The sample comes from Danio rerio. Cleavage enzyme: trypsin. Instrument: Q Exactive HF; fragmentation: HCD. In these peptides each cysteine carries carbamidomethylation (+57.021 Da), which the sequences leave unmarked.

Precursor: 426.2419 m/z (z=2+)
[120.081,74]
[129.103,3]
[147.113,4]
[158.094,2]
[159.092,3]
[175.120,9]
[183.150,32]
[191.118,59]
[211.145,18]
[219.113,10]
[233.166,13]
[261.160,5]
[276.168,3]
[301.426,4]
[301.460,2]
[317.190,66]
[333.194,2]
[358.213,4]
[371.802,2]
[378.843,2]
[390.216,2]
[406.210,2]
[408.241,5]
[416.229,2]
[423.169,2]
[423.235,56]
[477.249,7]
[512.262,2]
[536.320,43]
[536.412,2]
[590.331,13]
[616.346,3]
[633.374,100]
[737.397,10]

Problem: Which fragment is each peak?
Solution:
633.37 y5
120.08 immonium F
317.19 y5++
191.12 a2
423.24 y3
536.32 y4
183.15 internal PL-CO
211.15 internal PL
233.17 internal LF-CO
219.11 b2
175.12 y1
261.16 internal LF
358.21 internal FPL
276.17 y2
616.35 y5-NH3
158.09 y1-NH3
406.21 y3-NH3

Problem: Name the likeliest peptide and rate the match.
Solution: AFPLFTR, confident, 98%

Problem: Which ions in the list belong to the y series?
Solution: y1, y2, y3, y4 and y5.

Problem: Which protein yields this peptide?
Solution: Aminopeptidase-like 1 (npepl1, Q561T4), residues 130 to 136.

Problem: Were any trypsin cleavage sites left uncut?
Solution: There are none.

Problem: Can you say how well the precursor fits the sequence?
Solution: From the calculated m/z, 426.2423, an error of -1.0 ppm follows.